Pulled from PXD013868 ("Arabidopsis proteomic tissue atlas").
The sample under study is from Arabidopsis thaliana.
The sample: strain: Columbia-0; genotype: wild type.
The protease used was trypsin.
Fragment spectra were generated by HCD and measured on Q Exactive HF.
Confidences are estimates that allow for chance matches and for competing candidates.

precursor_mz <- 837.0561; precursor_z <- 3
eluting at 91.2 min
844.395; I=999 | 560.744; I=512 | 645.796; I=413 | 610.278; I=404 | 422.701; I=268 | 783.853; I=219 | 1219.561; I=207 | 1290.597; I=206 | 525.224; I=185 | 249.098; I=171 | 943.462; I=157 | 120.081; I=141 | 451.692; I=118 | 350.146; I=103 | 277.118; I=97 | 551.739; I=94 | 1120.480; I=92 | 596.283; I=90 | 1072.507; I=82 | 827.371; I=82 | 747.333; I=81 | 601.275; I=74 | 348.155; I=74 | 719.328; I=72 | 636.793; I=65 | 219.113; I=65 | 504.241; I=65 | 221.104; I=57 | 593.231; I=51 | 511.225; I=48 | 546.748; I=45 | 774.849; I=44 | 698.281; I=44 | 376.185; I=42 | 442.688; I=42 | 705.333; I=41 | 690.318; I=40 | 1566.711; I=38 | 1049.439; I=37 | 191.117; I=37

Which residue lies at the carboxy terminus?
Residue: lysine (K).

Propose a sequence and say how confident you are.
(pyro)-QHTGGEATHFAVAFEVPGWNNEK
Assignment confidence: 99%

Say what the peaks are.
y4 504.24; y5 690.32; y7 844.40; y7 2+ 422.70; y8 943.46; y9 1072.51; b2 249.10; b3 350.15; b6 593.23; b9 2+ 451.69; b10 1049.44; b10 2+ 525.22; b11 1120.48; b11 2+ 560.74; b12 2+ 610.28; b13 1290.60; b13 2+ 645.80; b14 2+ 719.33; b15 1566.71; b15 2+ 783.85; y7-NH3 827.37; b9-H2O 2+ 442.69; b11-H2O 2+ 551.74; b12-H2O 2+ 601.28; b13-H2O 2+ 636.79; b15-H2O 2+ 774.85; a2 221.10; internal FA-CO 191.12; internal FA 219.11; internal FE 277.12; internal AFE 348.16; internal FEV 376.19; immonium F 120.08

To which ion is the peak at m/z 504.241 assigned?
Peak at m/z 504.241, assigned y4: the last 4 residues (NNEK), charge 1+.

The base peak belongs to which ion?
It is y7 at m/z 844.395: the last 7 residues (PGWNNEK), charge 1+.

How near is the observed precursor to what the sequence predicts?
Since the calculated m/z is 837.0559, the error works out to +0.3 ppm.